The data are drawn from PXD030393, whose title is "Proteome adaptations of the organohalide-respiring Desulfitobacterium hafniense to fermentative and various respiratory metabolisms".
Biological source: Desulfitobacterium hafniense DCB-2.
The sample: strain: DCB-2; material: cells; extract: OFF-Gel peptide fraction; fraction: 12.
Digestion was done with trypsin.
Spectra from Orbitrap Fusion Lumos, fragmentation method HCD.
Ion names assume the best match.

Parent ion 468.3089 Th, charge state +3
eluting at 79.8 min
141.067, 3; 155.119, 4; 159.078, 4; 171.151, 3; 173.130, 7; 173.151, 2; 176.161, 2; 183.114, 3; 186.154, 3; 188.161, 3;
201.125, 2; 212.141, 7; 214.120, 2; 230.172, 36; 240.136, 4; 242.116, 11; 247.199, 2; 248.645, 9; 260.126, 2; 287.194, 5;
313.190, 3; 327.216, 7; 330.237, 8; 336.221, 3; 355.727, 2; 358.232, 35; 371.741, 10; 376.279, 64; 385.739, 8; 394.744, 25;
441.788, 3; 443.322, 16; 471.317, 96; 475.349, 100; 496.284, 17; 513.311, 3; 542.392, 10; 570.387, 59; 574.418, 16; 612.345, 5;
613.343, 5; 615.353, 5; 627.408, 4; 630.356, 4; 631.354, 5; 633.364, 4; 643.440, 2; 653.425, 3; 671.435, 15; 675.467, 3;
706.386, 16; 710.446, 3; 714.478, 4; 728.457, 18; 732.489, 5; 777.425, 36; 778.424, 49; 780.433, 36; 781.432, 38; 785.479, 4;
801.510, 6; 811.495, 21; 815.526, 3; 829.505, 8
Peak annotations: y1 = 376.279, y2 = 475.349, y3 = 574.418, y4 = 675.467, y5 = 732.489, b1 = 287.194, b2 = 358.232, b3 = 471.317, b4 = 570.387, b5 = 671.435, b6 = 728.457, b7 = 829.505, y5-H2O = 714.478, y6-H2O = 815.526, b5-H2O = 653.425, b6-H2O = 710.446, b7-H2O = 811.495, a2 = 330.237, a3 = 443.322, a4 = 542.392, a5 = 643.440, a7 = 801.510, int(TG-H2O) = 141.067, int(TG) = 159.078, int(VT-CO) = 173.130, int(VT-H2O) = 183.114, int(VT) = 201.125, int(TGT-H2O) = 242.116, int(TGT) = 260.126, whole tag = 230.172
Shortlist:
1) [+229.1629]-GALVTGTVVK[+229.1629] (secure)
Mods: a TMT 6/10/11-plex tag on the N-terminus and a TMT 6/10/11-plex tag on K10
Matched intensity: 63%
Bond coverage: 9 of 9
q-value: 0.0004
Taxon: Desulfitobacterium hafniense
Order taken from the database: none